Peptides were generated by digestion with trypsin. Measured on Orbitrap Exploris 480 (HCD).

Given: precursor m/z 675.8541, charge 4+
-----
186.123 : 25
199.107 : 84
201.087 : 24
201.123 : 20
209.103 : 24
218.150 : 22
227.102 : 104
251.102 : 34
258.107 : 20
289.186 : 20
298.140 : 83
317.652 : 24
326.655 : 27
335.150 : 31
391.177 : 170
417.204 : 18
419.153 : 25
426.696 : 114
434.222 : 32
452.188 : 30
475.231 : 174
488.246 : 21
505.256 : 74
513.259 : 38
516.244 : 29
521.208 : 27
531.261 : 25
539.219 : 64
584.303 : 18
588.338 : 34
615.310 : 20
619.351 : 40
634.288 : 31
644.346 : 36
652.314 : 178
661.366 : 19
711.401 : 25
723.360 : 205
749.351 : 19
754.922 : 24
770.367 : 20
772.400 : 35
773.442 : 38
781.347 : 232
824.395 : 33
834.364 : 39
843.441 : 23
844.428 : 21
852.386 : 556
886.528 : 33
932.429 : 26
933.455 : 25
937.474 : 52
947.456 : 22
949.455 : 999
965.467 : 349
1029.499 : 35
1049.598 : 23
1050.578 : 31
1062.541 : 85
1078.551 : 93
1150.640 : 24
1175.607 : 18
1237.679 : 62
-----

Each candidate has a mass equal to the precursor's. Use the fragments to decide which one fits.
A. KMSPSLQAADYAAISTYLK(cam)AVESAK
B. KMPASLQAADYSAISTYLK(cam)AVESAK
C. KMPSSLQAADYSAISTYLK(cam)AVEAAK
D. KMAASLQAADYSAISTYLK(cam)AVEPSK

Option C.

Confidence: 0.90
Matched peaks: 723.36 -> b14-H2O 2+, 1237.68 -> y11, 619.35 -> y11 2+, 773.44 -> y7, 513.26 -> b5-H2O, 644.35 -> b6, 772.40 -> b7, 1029.50 -> b10, 588.34 -> y6, 886.53 -> y8, 711.40 -> y13 2+, 531.26 -> b5, 1150.64 -> y10, 754.92 -> y14 2+, 1049.60 -> y9, 843.44 -> b8, 218.15 -> y2, 201.12 -> y2-NH3, 289.19 -> y3